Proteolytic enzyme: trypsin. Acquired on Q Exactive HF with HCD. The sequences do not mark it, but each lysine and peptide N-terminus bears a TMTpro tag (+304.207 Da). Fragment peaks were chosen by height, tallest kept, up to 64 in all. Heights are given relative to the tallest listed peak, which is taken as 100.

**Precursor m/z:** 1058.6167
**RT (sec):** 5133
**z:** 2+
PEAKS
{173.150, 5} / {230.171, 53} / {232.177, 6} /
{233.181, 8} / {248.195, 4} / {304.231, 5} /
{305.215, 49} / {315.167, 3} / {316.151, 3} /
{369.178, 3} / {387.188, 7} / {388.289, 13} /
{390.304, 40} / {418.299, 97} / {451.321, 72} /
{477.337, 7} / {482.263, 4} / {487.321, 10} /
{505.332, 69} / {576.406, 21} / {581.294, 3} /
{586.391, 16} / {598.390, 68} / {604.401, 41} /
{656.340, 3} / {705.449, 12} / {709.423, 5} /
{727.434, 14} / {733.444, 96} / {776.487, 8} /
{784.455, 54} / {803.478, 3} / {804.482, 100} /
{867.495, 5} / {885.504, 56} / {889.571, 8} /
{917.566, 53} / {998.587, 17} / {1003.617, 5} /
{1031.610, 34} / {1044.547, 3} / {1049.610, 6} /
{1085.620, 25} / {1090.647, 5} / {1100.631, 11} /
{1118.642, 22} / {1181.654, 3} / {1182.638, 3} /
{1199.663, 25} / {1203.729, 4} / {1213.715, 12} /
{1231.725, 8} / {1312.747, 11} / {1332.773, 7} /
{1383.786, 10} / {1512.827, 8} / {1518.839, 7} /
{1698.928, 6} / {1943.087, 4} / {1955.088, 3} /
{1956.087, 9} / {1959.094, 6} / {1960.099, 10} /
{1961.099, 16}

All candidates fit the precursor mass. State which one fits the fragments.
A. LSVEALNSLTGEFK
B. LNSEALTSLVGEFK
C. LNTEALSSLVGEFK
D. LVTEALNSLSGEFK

A
Matched b and y ion counts: 23 for A, 8 for B, 8 for C and 8 for D.

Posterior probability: 0.99
Ion assignments: [(451.321, "y1"), (598.390, "y2"), (727.434, "y3"), (784.455, "y4"), (885.504, "y5"), (998.587, "y6"), (1085.620, "y7"), (1199.663, "y8"), (1312.747, "y9"), (1383.786, "y10"), (1512.827, "y11"), (1698.928, "y13"), (418.299, "b1"), (505.332, "b2"), (604.401, "b3"), (733.444, "b4"), (804.482, "b5"), (917.566, "b6"), (1031.610, "b7"), (1118.642, "b8"), (1231.725, "b9"), (1332.773, "b10"), (1518.839, "b12"), (709.423, "y3-H2O"), (867.495, "y5-H2O"), (1181.654, "y8-H2O"), (1182.638, "y8-NH3"), (487.321, "b2-H2O"), (586.391, "b3-H2O"), (1100.631, "b8-H2O"), (1213.715, "b9-H2O"), (390.304, "a1"), (477.337, "a2"), (576.406, "a3"), (705.449, "a4"), (776.487, "a5"), (889.571, "a6"), (1003.617, "a7"), (1090.647, "a8"), (1203.729, "a9"), (1049.610, "parent-H2O++"), (315.167, "int LNS"), (316.151, "int SVE"), (387.188, "int SVEA"), (305.215, "intact tag")]